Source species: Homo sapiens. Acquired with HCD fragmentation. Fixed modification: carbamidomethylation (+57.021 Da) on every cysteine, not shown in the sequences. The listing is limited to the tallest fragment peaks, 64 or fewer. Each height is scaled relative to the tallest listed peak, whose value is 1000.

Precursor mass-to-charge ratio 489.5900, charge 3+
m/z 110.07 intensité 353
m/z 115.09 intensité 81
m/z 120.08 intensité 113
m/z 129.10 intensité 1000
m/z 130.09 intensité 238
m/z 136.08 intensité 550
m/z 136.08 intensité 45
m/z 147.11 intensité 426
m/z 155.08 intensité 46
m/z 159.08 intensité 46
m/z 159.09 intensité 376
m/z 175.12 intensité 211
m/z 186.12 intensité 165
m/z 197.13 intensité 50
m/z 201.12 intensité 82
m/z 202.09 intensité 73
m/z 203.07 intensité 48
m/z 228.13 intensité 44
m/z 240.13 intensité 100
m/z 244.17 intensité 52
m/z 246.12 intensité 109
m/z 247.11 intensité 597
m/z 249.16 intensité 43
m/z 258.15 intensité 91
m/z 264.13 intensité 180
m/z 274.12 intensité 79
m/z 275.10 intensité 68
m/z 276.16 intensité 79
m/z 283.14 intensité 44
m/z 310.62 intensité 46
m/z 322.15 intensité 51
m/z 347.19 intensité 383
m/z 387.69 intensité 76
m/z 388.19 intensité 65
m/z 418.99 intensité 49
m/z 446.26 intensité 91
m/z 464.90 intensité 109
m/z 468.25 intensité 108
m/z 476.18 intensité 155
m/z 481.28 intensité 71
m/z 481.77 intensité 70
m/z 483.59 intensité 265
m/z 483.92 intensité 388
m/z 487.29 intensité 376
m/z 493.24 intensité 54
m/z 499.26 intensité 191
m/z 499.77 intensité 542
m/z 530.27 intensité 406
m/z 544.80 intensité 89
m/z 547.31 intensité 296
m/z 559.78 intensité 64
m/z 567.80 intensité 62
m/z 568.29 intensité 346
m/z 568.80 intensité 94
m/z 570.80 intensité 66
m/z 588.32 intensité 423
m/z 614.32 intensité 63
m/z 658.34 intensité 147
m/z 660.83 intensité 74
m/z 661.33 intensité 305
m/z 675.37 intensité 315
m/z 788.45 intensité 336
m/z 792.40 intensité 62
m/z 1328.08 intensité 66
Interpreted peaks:
m/z 147.11: y1
m/z 276.16: y2
m/z 347.19: y3
m/z 446.26: y4
m/z 547.31: y5
m/z 675.37: y6
m/z 788.45: y7
m/z 487.29: y9^2
m/z 544.80: y10^2
m/z 588.32: y11^2
m/z 792.40: b7
m/z 660.83: b12^2
m/z 129.10: y1-18
m/z 130.09: y1-17
m/z 258.15: y2-18
m/z 658.34: y6-17
m/z 661.33: y12-17^2
m/z 274.12: b2-18
m/z 275.10: b2-17
m/z 476.18: b4-18
m/z 387.69: b7-18^2
m/z 388.19: b7-17^2
m/z 264.13: a2
m/z 483.59: parent-18^3
m/z 483.92: parent-17^3
m/z 186.12: internal-GK
m/z 201.12: internal-TV
m/z 203.07: internal-SD
m/z 136.08: Y immonium
Peptide call: QYSDGKLQTVAEK
Est. probability: 99%
Elemental formula: C63H103N17O23
Theoretical neutral mass: 1465.7413 Da
Matched intensity: 59%
Cleavages seen: 10 of 12
Protein: DNA damage-binding protein 1 (DDB1, Q16531)
Taxon: Homo sapiens
Observed mass: 1465.748 Da
Residues the ladder does not order: Q1-Y2, G5-K6